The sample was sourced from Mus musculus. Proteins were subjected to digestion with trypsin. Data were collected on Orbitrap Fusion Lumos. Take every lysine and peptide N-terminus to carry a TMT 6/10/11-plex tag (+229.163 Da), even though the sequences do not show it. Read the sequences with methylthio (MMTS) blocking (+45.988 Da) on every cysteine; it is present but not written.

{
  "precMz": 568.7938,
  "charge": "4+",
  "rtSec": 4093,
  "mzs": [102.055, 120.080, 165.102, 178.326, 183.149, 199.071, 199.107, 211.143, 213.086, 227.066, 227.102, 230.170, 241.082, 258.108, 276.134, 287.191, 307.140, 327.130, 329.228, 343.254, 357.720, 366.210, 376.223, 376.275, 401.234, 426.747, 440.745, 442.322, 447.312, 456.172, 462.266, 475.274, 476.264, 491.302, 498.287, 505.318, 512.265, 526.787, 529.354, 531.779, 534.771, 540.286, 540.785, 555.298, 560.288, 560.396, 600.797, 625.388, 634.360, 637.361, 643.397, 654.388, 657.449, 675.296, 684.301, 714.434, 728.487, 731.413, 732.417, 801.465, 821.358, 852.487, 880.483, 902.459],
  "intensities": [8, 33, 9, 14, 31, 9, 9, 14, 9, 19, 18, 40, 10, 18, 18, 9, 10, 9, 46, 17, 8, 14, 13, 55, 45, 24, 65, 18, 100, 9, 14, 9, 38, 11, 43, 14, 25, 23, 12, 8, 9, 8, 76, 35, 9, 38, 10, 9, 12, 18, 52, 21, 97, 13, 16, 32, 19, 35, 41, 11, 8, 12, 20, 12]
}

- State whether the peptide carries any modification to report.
  None.

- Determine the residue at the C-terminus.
  K, lysine.

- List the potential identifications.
  IVSNASCTTNCLSPLAK
Chance of being right: 0.99

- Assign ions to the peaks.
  {"whole tag": 230.170, "y4^2+": 329.228, "b1": 343.254, "y1": 376.275, "b2": 442.322, "y2": 447.312, "b3": 529.354, "y3": 560.396, "b4-H2O": 625.388, "b4": 643.397, "y4": 657.449, "b5": 714.434, "b6": 801.465}

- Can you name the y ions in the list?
  y1, y2, y3 and y4.